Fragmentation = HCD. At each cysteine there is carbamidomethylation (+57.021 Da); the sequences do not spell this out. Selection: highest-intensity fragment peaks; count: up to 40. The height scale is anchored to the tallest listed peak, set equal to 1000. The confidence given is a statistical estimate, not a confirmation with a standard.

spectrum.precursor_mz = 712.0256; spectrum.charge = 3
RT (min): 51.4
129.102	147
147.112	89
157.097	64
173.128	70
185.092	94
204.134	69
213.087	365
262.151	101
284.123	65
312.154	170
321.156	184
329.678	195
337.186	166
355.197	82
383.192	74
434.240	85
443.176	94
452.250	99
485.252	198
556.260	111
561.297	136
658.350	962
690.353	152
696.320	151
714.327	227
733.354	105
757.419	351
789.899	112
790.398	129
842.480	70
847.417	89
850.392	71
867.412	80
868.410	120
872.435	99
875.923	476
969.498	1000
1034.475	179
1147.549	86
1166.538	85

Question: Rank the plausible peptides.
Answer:
#1 SPEELGTPGPSLPDVPGIESR: secure

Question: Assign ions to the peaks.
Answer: 262.151 = y2, 561.297 = y5, 658.350 = y6, 329.678 = y6^2, 757.419 = y7, 969.498 = y9, 485.252 = y9^2, 185.092 = b2, 443.176 = b4, 556.260 = b5, 714.327 = b7, 868.410 = b9, 696.320 = b7-H2O, 850.392 = b9-H2O, 1034.475 = b11-H2O, 157.097 = a2, 213.087 = internal-PD, 312.154 = internal-PDV, 355.197 = internal-GPSL, 452.250 = internal-PGPSL

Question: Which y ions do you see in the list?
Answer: y2, y5, y6, y7 and y9.

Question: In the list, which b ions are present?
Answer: b2, b4, b5, b7 and b9.